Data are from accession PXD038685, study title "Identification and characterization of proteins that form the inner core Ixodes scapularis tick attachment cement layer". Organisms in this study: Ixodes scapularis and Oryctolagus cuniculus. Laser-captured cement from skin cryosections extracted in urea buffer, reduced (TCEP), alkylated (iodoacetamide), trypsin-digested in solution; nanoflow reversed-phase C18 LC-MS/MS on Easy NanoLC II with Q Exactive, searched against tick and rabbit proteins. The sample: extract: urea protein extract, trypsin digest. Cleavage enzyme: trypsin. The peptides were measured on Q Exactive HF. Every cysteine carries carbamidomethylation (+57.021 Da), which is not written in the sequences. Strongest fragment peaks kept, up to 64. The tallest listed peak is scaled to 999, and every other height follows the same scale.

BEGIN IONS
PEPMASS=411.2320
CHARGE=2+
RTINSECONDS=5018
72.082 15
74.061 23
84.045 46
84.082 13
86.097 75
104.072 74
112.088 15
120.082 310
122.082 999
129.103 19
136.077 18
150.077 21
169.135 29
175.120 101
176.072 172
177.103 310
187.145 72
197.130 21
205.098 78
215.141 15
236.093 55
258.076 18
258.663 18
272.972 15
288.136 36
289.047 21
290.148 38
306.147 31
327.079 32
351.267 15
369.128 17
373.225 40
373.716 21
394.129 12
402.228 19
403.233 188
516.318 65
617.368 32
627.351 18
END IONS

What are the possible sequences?
GFTLLDR
Match probability: 98%

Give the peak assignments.
175.120,y1
290.148,y2
403.233,y3
516.318,y4
258.663,y4 2+
617.368,y5
205.098,b2
306.147,b3
373.716,y6-H2O 2+
288.136,b3-H2O
177.103,a2
402.228,p-H2O 2+
187.145,internal-TL-CO
197.130,internal-TL-H2O
215.141,internal-TL
74.061,immonium T
86.097,immonium L/I
112.088,immonium R-NH3
120.082,immonium F

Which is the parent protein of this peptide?
Putative chitinase (A0A4D5RBB9, Ixodes scapularis), residues 292 to 298.

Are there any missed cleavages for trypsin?
No missed cleavages.